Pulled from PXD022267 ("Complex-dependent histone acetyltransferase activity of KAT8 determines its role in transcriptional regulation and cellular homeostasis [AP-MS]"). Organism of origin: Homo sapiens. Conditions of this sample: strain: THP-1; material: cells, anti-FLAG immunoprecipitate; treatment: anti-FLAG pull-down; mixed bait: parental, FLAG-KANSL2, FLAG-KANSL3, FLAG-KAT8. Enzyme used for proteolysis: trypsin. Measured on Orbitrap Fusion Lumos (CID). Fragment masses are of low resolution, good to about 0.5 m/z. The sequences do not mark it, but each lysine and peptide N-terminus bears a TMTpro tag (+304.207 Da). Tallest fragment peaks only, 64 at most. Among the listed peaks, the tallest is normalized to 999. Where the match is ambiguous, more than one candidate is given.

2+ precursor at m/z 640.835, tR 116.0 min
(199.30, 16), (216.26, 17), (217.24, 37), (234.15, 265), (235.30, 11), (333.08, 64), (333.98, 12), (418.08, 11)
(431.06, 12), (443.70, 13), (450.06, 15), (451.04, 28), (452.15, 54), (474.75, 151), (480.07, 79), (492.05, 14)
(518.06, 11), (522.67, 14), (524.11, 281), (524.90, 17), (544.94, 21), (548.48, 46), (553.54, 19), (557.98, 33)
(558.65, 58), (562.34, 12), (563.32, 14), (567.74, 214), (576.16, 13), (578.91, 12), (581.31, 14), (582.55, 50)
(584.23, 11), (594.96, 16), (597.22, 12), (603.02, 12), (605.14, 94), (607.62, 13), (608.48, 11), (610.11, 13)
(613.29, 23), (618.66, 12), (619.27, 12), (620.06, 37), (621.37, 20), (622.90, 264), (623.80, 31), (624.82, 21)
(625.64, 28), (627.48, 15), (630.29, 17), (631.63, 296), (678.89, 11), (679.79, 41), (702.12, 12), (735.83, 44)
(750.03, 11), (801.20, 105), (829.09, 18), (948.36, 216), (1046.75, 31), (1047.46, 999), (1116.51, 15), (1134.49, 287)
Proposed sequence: FWYFVSQ
Reliability: 98%
Not ruled out: none found
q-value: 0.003; Protein match: Large ribosomal subunit protein eL20 (RPL18A, Q02543); Taxon: Homo sapiens; Cleavage: one end was not made by the enzyme; Residues the ladder does not order: W2-Y3
Matched peaks:
234.15: y2
333.08: y3
452.15: b1
480.07: y4
631.63: parent-H2O++
801.20: b3
948.36: b4
1047.46: b5
1134.49: b6